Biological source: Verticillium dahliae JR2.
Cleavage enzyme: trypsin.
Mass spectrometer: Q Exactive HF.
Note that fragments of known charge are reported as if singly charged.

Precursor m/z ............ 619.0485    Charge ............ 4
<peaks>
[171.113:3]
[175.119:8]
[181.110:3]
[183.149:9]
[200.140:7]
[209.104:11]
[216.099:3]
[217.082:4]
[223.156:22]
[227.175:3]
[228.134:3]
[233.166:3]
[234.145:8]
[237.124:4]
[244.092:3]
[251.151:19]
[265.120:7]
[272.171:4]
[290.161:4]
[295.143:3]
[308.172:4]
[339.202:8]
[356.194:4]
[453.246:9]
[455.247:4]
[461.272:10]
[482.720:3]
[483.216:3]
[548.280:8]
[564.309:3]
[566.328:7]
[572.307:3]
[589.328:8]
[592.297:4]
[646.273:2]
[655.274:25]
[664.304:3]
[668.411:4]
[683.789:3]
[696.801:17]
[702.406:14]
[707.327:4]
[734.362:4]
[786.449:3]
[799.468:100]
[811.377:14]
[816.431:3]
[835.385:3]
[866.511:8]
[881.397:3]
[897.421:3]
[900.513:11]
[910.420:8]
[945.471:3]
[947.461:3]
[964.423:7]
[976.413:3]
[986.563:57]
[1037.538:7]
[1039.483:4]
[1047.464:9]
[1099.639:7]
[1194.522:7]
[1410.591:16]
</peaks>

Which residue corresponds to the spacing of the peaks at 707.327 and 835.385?
Between the peaks lies a gap of 128.058, matching glutamine (Q), for which the residue mass is 128.059.

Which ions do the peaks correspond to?
234.145 → y2 +SK
461.272 → y4 +NI
589.328 → y5 +Q
702.406 → y6 +L
799.468 → y7 +P
900.513 → y8 +T
209.104 → b2 +HA
308.172 → b3 +V
592.297 → b5 +FH
707.327 → b6 +D
835.385 → b7 +Q
964.423 → b8 +E
482.720 → b8++
1194.522 → b10 +TE
655.274 → b11++ +D
1410.591 → b12 +T
572.307 → y5-NH3
811.377 → y14-NH3++
290.161 → b3-H2O
1047.464 → b9-H2O
646.273 → b11-H2O++
696.801 → b12-H2O++
181.110 → a2
171.113 → int. AV
200.140 → int. NI-CO
216.099 → int. DQ-CO
217.082 → int. DT
228.134 → int. NI
237.124 → int. TY-CO
244.092 → int. DQ
265.120 → int. TY
339.202 → int. PLQ
356.194 → int. LQN
453.246 → int. PLQN
566.328 → int. PLQNI

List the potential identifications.
HAVFHDQETEDTYTPLQNISK
How sure: 99%